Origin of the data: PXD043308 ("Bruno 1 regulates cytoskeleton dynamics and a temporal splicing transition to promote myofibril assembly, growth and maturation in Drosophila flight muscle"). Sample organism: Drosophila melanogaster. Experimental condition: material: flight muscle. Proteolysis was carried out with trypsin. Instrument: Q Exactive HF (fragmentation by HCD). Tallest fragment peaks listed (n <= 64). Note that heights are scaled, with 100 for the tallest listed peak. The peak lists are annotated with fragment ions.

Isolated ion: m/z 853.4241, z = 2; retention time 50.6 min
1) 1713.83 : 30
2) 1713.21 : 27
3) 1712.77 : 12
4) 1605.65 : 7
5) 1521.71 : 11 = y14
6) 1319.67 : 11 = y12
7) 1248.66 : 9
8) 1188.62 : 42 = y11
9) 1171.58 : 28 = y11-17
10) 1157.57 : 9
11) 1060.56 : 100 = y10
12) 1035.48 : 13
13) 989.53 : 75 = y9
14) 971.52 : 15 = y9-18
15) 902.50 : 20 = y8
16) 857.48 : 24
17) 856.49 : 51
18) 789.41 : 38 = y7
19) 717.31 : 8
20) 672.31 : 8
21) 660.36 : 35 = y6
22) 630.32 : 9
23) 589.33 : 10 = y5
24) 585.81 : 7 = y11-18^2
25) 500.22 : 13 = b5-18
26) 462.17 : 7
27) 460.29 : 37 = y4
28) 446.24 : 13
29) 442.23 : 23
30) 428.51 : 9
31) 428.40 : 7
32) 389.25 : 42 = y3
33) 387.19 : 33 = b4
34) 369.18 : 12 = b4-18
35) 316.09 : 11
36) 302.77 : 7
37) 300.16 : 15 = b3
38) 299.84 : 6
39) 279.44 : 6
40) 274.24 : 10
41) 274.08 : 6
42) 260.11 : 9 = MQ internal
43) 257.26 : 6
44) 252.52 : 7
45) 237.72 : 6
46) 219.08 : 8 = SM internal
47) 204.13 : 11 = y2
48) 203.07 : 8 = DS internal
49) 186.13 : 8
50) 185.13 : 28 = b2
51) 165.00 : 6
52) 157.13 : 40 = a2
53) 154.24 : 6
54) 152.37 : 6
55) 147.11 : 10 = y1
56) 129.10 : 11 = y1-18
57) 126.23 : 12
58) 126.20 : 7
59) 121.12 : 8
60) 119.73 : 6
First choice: ALDSMQASLEAEAK[Carbamidomethyl]GK (0.90)
Formula: C70H120N20O27S; Calculated mass: 1704.8352 Da; Intensity explained: 63%; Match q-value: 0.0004; Measured neutral mass: 1704.834 Da; Order taken from the database: A1-L2